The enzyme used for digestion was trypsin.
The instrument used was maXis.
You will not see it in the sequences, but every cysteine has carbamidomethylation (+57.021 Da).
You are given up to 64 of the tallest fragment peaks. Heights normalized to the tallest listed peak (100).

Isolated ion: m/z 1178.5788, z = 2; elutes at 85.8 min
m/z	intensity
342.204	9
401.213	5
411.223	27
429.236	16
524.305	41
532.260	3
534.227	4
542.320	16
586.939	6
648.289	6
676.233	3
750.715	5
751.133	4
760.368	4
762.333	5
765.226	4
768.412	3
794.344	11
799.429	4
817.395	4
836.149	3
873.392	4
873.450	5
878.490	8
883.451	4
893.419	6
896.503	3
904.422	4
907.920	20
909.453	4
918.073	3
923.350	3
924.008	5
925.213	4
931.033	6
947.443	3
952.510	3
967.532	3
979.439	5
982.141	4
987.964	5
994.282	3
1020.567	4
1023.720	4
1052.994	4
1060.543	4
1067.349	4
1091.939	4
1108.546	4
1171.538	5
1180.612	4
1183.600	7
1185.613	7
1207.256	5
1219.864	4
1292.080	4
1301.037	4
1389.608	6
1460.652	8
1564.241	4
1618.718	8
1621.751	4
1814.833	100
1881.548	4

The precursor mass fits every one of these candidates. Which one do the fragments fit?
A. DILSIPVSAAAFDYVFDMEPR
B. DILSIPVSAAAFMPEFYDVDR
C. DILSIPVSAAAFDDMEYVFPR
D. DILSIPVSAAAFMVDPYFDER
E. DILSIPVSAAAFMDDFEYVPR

It's A: DILSIPVSAAAFDYVFDMEPR. b and y ions matched in the spectrum: 14 for A, 10 for B, 10 for C, 10 for D and 10 for E.

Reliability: 99%
Fragment ions: [(342.204, "b3"), (401.213, "y3"), (411.223, "b4-H2O"), (429.236, "b4"), (524.305, "b5-H2O"), (532.260, "y4"), (542.320, "b5"), (794.344, "y6"), (878.490, "b9-H2O"), (893.419, "y7"), (896.503, "b9"), (907.920, "y16++"), (967.532, "b10"), (1020.567, "b11-H2O"), (1389.608, "y11"), (1460.652, "y12"), (1618.718, "y14"), (1814.833, "y16")]